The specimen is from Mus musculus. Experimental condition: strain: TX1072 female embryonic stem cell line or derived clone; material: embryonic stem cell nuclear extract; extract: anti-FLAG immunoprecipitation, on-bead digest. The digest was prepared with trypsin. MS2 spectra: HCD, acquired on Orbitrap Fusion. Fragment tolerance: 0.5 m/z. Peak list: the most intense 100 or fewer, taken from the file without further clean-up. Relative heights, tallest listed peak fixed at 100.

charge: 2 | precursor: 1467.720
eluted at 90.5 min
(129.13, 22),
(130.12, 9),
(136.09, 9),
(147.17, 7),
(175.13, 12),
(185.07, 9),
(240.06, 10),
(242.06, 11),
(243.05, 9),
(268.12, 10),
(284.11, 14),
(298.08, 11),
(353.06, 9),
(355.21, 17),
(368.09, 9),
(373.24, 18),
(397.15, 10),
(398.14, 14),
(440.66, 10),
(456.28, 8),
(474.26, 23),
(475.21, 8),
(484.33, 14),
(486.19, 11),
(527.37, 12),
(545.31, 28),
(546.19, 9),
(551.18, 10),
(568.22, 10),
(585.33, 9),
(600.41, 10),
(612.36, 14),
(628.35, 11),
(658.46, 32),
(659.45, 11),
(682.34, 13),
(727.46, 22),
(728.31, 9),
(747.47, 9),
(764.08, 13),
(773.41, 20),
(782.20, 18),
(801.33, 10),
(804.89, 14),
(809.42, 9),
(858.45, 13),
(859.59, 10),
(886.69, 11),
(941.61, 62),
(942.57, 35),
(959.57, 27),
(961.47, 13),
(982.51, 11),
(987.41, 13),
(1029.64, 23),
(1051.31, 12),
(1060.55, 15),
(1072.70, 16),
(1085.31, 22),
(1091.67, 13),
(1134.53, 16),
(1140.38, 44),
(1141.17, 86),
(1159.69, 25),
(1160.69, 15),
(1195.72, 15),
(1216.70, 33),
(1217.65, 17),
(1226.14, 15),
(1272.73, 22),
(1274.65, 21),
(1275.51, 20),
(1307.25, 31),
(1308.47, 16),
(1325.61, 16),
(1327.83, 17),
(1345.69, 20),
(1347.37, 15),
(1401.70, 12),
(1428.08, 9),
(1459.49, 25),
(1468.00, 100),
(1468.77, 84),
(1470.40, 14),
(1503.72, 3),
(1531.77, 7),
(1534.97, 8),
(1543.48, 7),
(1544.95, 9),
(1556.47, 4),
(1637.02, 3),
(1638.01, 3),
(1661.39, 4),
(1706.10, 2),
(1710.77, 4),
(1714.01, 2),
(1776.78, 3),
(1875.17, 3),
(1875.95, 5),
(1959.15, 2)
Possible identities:
1. LKLEQDMTTVDEADEGSMPADIATLLK (0.99)
PTMs: none | Calculated monoisotopic mass: 2933.4250 Da | Share of listed intensity explained: 39% | Precursor neutral mass: 2933.425 Da | Order not fixed by the main ion series: L1-K2, V10-D11, A13-D14, G16-S17, P19-A20
Ion assignments:
147.17: y1 +K
373.24: y3 +LL
474.26: y4 +T
545.31: y5 +A
658.46: y6 +I
773.41: y7 +D
941.61: y9 +PA
1072.70: y10 +M
1216.70: y12 +GS
1345.69: y13 +E
1531.77: y15 +AD
1875.17: y18 +VDE
1226.14: y23^2
1347.37: y25^2 +LE
242.06: b2 +LK
355.21: b3 +L
484.33: b4 +E
612.36: b5 +Q
727.46: b6 +D
858.45: b7 +M
959.57: b8 +T
1060.55: b9 +T
1274.65: b11 +VD
1195.72: b22^2
129.13: y1-H2O
527.37: y5-H2O
1959.15: y19-NH3
1159.69: y11 or b10
475.21: y4 iso1
546.19: y5 iso1
659.45: y6 iso1
728.31: b6 iso1
942.57: y9 iso1
1217.65: y12 iso1
1275.51: b11 iso1